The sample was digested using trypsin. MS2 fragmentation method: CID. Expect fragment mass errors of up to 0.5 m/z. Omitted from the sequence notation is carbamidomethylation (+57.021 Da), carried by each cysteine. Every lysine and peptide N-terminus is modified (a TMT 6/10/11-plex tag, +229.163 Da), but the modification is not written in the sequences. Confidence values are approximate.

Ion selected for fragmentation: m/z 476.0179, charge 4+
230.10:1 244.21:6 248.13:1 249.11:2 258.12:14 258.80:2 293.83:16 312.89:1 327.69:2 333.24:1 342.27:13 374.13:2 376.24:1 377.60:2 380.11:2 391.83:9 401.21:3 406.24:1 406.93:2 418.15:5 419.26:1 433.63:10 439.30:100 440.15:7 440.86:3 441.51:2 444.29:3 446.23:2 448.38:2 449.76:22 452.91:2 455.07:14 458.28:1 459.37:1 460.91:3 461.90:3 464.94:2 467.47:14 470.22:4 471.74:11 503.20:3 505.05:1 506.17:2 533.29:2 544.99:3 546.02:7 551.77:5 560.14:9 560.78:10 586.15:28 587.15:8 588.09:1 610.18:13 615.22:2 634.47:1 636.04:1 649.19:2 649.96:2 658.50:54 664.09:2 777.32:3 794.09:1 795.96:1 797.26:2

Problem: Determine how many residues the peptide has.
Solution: A total of 13 residues.

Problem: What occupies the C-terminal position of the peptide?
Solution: K = lysine.

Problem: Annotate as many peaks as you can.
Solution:
ion	m/z
b3²⁺	258.12
b4²⁺	293.83
b5²⁺	342.27
b6²⁺	391.83
b2	418.15
b2+i	419.26
y9³⁺ or y5²⁺	439.30
p-H2O⁴⁺	471.74
y6²⁺	503.20
y7²⁺	560.78
b4	586.15
b4+i	587.15
y8²⁺	610.18
y9²⁺	658.50

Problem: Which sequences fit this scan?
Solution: {"STPAPVNQTDREK": "99%"}

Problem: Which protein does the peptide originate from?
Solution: Neuron navigator 1 (Nav1, Q8CH77), residues 728 to 740.

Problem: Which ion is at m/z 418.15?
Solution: m/z: 418.15 | Ion: b2 | Description: the first 2 residues (ST), charge 1+

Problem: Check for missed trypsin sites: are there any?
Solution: Missed cleavages: 1; C-terminal to R11.

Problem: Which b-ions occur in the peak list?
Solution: b2, b3, b4, b5 and b6.